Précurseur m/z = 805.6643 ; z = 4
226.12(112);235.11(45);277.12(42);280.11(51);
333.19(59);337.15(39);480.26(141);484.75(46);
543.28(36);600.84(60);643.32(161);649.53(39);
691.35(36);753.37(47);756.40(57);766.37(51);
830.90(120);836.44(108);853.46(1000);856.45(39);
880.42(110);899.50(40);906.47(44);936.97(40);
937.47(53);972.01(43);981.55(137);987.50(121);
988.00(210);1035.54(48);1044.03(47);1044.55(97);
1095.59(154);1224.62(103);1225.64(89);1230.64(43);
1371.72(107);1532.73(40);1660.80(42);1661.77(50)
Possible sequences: {"EVKGDLEKSFLTLVEC(cam)FENKPLYFASR": "very high"}
PTMs: carbamidomethylation on C16; Elemental formula: C147H227N35O44S; Calculated monoisotopic mass: 3218.6322 Da; Backbone bonds with an ion: 16 of 26; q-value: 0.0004; From protein: Annexin (LOC106561857, A0ABM3CDB3); Position in protein: 280-306; Organism: Salmo salar; Measured neutral mass: 3218.628 Da
Fragment annotation:
235.11  int SF
277.12  int FE
333.19  y3
480.26  y4
484.75  b9-H2O^2
643.32  y5
753.37  b7-H2O
756.40  y6
766.37  y12^2
830.90  y13^2
836.44  y7-NH3
853.46  y7
880.42  y14^2
899.50  b8
936.97  y15^2
937.47  y15^2 M+1
981.55  y8
987.50  y16^2
988.00  y16^2 M+1
1035.54  y17-NH3^2
1044.03  y17^2
1095.59  y9
1224.62  y10
1371.72  y11
1660.80  y13

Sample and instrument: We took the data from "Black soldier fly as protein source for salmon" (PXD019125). The biological source of the sample is Salmo salar. Conditions of this sample: material: skin mucus; time: 7 weeks of feeding. The protein sample was treated with trypsin for digestion. For these measurements the instrument was Q Exactive and fragmentation was done by HCD.